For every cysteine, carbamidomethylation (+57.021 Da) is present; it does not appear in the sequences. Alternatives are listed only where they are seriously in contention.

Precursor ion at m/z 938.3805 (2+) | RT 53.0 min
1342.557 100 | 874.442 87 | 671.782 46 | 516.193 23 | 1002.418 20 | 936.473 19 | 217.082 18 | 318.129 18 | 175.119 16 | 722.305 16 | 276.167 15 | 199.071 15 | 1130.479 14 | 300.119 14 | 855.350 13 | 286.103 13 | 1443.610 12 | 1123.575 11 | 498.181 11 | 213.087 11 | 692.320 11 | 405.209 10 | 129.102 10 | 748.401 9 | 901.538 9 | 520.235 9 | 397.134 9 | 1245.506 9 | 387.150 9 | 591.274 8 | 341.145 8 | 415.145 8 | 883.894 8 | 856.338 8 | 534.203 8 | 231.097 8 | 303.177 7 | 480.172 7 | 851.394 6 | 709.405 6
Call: ESSETPDQFM(diox)TADETR - 0.90
Calculated mass: 1874.7476 Da
Share of listed intensity explained: 68%
Bond coverage: 13 of 15
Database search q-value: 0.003
Residues whose order the peaks leave open: E1-S2, S3-E4
Labelled peaks:
175.119  y1
199.071  b2-H2O
213.087  int. PD
217.082  b2
231.097  int. ET
276.167  y2
286.103  b3-H2O
300.119  int. SET-H2O
318.129  int. SET
341.145  int. PDQ
405.209  y3
415.145  b4-H2O
516.193  b5-H2O
520.235  y4
534.203  b5
591.274  y5
671.782  y11++
692.320  y6
722.305  y12++
855.350  y7
856.338  b8-H2O
1002.418  y8
1130.479  y9
1245.506  y10
1342.557  y11
1443.610  y12

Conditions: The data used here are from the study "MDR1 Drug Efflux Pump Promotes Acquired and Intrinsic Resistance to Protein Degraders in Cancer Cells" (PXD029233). Taxonomy: Homo sapiens. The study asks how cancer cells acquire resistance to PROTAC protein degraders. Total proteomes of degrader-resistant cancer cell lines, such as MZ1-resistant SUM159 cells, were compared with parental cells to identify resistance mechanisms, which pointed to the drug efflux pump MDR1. Sample conditions: strain: SUM159; material: cancer cells; resistance: MZ1-resistant; extract: total proteome. The sample was digested using trypsin. How were the ions fragmented? By HCD.